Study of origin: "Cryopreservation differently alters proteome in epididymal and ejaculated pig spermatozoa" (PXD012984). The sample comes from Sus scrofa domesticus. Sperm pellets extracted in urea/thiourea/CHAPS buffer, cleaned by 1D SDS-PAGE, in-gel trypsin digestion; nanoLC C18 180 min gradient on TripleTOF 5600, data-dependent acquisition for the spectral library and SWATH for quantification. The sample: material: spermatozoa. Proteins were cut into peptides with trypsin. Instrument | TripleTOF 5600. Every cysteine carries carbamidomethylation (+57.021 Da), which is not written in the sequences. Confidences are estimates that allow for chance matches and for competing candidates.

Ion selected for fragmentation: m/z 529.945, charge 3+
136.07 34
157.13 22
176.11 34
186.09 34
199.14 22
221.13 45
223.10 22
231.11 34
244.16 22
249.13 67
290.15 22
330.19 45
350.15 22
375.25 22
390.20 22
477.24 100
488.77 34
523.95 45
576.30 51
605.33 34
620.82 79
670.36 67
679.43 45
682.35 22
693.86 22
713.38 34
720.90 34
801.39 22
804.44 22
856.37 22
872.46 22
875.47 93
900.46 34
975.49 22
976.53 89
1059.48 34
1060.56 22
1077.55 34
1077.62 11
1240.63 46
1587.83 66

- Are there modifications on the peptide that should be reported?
  No reportable modification.

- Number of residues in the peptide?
  The peptide is 13 residues long.

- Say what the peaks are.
  804.44 y(6)
875.47 y(7) +A
976.53 y(8) +T
488.77 y(8)^2
1077.55 y(9) +T
1240.63 y(10) +Y
620.82 y(10)^2
670.36 y(11)^2 +V
249.13 b(2) +FT
1060.56 y(9)-17
231.11 b(2)-18
221.13 a(2)
523.95 precursor-18^3
1587.83 precursor
136.07 imm. Y

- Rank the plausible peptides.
  FTVYTTAELQMKR
Estimated probability: 99%

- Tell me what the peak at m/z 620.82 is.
  Ion y(10)^2 is the peak at m/z 620.82: the last 10 residues (YTTAELQMKR), charge 2+.

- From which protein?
  Sperm acrosome membrane-associated protein 1 (SPACA1, D5K8A9), residues 197 to 209.

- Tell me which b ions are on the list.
  b2.

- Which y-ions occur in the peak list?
  y6, y7, y8, y9, y10 and y11.